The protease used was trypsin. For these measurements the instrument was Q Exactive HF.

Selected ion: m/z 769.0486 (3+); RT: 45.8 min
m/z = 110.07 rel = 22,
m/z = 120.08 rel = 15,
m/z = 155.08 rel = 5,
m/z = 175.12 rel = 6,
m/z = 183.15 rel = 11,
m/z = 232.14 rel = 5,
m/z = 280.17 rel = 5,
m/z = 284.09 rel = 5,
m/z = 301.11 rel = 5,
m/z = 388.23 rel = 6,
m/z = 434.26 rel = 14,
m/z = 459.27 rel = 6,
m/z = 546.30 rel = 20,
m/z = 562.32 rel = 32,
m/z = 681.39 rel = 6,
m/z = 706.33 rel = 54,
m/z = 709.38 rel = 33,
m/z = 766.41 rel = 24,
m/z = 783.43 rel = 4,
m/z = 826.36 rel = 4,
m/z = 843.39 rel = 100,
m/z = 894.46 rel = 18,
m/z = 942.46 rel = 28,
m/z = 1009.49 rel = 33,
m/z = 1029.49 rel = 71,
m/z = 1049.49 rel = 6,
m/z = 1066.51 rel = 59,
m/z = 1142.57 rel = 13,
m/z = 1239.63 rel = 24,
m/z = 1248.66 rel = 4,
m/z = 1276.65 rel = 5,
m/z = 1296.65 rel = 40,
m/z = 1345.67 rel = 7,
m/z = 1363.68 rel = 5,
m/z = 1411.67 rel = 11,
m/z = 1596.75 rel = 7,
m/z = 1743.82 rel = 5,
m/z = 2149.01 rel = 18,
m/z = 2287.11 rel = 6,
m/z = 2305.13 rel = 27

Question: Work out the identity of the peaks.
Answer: {"175.12": "y1+", "232.14": "y2+", "388.23": "y4+", "459.27": "y5+", "546.30": "y6+", "706.33": "y7+", "843.39": "y8+", "942.46": "y9+", "1029.49": "y10+", "1142.57": "y11+", "1239.63": "y12+", "1296.65": "y13+", "1411.67": "y14+", "1596.75": "y16+", "1743.82": "y17+", "434.26": "b1+", "562.32": "b2+", "709.38": "b3+", "766.41": "b4+", "894.46": "b5+", "1009.49": "b6+", "1066.51": "b7+", "1276.65": "b9+", "1363.68": "b10+", "826.36": "y8-NH3+", "1049.49": "b7-NH3+", "1345.67": "b10-H2O+", "681.39": "a3+", "1248.66": "a9+", "2305.13": "prec+", "155.08": "int. GP", "301.11": "int. GQD", "110.07": "imm H", "120.08": "imm F"}

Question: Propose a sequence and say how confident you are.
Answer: [TMTpro]-EQFGQDGPISVHC[Carbamidomethyl]SAGVGR [99%]

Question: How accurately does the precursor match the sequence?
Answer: The computed m/z is 769.0487; the error is therefore -0.1 ppm.